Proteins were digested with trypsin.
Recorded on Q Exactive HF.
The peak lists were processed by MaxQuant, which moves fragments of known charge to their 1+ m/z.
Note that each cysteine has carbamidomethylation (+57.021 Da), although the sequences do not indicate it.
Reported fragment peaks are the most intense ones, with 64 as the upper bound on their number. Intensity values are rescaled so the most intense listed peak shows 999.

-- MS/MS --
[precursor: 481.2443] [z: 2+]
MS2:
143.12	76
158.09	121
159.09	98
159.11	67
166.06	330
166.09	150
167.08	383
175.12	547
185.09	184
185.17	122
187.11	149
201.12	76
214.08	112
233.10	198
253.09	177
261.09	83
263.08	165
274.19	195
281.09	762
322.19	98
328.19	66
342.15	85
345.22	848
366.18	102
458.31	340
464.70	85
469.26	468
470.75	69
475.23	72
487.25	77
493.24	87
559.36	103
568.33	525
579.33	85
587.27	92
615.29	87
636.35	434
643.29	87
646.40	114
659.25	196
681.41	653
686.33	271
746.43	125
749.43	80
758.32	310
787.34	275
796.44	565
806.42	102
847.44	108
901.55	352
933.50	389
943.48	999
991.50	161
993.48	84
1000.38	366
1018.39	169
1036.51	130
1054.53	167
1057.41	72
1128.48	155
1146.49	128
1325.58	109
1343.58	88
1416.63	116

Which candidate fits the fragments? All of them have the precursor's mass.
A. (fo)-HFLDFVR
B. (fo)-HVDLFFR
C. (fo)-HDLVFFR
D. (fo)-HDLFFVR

C = (fo)-HDLVFFR. Count the b and y ions that match: 4 for A, 6 for B, 9 for C and 7 for D.

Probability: 0.90
Fragment ions:
| m/z | ion |
|---|---|
| 281.09 | b2 |
| 681.41 | y5 |
| 796.44 | y6 |
| 175.12 | y1 |
| 568.33 | y4 |
| 469.26 | y3 |
| 166.06 | b1 |
| 253.09 | a2 |
| 263.08 | b2-H2O |
| 158.09 | y1-NH3 |
| 366.18 | a3 |
| 322.19 | y2 |
| 493.24 | b4 |
| 475.23 | b4-H2O |